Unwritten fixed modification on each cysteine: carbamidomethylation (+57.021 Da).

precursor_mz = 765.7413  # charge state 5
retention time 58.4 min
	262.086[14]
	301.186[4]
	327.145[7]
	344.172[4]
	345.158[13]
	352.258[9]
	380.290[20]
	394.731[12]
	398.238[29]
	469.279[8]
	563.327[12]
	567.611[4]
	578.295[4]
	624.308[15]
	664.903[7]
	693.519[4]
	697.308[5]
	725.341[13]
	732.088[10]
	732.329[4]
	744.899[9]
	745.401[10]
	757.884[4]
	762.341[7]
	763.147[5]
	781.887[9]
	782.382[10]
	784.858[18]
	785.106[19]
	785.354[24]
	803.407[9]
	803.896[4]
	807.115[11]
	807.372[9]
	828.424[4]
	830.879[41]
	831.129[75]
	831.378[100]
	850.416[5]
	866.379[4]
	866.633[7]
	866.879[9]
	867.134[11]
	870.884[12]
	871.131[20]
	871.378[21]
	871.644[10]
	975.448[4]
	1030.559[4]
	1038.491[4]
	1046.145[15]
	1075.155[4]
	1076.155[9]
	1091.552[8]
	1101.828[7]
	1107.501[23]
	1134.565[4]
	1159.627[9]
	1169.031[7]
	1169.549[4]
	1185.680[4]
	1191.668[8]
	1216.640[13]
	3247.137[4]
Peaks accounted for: y_6(2+) 394.73, y_10(2+) 624.31, y_12(2+) +SD 725.34, y_13(2+) +L 781.89, y_14(2+) +H 850.42, y_24(3+) 975.45, y_26(3+) +PD 1046.15, y_27(3+) +S 1075.16, y_28(3+) +P 1107.50, b_3 +GWT 345.16, b_3-18 327.15, p-17(5+) 762.34
Best hit: GWTCPSPDSTREDLAYCEHLSDSQEDITWRGR (highly likely, 90%)
Calculated monoisotopic mass: 3823.6591 Da
Matched intensity: 16%
Bonds covered: 10 of 31
Source protein: Bromodomain adjacent to zinc finger domain protein 2A (BAZ2A, Q9UIF9)
Protein's organism: Homo sapiens
Residues whose order the peaks leave open: G1-T3, P7-D8, S9-E18, S21-D22, S23-D26, I27-R32

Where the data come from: Species sampled: Homo sapiens. The sample: strain: U2OS; treatment: untreated; time: 0 h; extract: His10-SUMO-2 conjugate purification (denaturing). Proteolysis: trypsin. Peptide fragmentation: HCD.